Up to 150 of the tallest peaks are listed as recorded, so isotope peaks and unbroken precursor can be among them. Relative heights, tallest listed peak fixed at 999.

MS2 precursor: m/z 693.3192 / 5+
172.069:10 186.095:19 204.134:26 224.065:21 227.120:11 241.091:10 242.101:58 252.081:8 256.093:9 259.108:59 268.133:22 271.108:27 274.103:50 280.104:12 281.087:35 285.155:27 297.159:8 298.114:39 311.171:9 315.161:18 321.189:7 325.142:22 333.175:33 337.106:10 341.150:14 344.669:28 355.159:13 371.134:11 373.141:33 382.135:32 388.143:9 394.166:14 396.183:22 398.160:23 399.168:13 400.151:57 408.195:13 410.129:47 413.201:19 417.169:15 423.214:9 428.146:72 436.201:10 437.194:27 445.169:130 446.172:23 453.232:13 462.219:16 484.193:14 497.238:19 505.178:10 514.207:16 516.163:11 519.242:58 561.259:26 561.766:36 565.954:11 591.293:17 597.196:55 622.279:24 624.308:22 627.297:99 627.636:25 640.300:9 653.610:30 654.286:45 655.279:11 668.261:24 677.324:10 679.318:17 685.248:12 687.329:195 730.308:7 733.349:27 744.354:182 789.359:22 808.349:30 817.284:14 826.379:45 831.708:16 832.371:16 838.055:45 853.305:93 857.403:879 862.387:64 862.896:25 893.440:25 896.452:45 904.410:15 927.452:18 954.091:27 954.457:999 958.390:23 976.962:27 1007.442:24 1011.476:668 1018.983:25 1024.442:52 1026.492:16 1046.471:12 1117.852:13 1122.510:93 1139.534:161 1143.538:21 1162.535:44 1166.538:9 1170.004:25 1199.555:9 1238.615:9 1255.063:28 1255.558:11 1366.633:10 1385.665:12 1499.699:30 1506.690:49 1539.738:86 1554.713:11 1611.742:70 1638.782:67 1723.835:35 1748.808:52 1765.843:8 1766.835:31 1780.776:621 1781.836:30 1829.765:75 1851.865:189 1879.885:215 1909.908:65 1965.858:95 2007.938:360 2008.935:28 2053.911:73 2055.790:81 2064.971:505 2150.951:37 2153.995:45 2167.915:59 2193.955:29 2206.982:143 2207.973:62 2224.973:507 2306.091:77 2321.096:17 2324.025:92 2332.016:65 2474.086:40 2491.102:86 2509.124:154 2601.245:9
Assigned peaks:
204.134,y2
333.175,y3
462.219,y4
519.242,y5
687.329,y7
744.354,y8
857.403,y9
954.457,y10
1011.476,y11
1139.534,y12
1238.615,y13
172.069,b2
259.108,b3
445.169,b5
2224.973,b25
2324.025,b26
1162.535,b26++
2509.124,b28
1255.063,b28++
497.238,y11-H2O++
1122.510,y12-NH3
561.259,y12-H2O++
241.091,b3-H2O
298.114,b4-H2O
428.146,b5-NH3
668.261,b8-H2O
1965.858,b22-H2O
2206.982,b25-H2O
2491.102,b28-H2O
256.093,int. SGE-H2O
274.103,int. SGE
285.155,int. GVQ
355.159,int. P[+15.9949]GAP[+15.9949]
446.172,b5 isotope
561.766,y12-H2O++ isotope
1255.558,b28++ isotope
2207.973,b25-H2O isotope
Best hit: GNSGEP[+15.9949]GAP[+15.9949]GNKGDTGAKGEP[+15.9949]GP[+15.9949]AGVQGPP[+15.9949]GPAGEEGK
Confidence: very low

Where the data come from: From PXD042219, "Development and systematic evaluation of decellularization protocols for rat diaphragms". Organism: Rattus norvegicus. Digestion protease: trypsin. Spectra from impact II.